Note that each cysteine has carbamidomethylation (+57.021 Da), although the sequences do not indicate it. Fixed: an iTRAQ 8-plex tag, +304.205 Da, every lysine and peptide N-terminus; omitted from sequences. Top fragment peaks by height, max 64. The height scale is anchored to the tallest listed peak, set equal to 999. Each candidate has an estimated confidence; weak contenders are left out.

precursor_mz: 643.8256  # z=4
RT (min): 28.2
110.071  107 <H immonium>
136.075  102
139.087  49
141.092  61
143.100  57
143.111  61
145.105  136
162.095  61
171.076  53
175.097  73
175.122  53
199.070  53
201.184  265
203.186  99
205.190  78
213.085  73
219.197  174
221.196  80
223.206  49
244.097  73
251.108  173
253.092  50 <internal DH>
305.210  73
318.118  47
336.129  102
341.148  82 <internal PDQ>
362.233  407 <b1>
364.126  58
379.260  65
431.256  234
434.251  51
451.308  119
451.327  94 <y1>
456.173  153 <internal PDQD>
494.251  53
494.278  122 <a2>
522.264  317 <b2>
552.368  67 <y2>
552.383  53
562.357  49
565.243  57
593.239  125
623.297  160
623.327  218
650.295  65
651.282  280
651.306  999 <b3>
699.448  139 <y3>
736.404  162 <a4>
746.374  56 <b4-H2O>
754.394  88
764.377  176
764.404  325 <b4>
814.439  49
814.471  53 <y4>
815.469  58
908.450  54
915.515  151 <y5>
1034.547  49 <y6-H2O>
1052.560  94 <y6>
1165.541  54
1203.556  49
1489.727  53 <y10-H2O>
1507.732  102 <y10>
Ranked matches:
1. GCEIISTPDQDHTDFTK (0.99)
Mods: only the fixed ones; Bond coverage: 11 of 16; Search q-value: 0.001; Species: Felis catus; Order taken from the database: I5-T7, P8-D11

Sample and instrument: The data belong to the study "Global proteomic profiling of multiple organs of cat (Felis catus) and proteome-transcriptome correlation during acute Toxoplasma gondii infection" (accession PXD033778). Species of origin: Felis catus. Sample conditions: time: 7 days post-infection. For digestion, trypsin was used. Data were collected on TripleTOF 5600.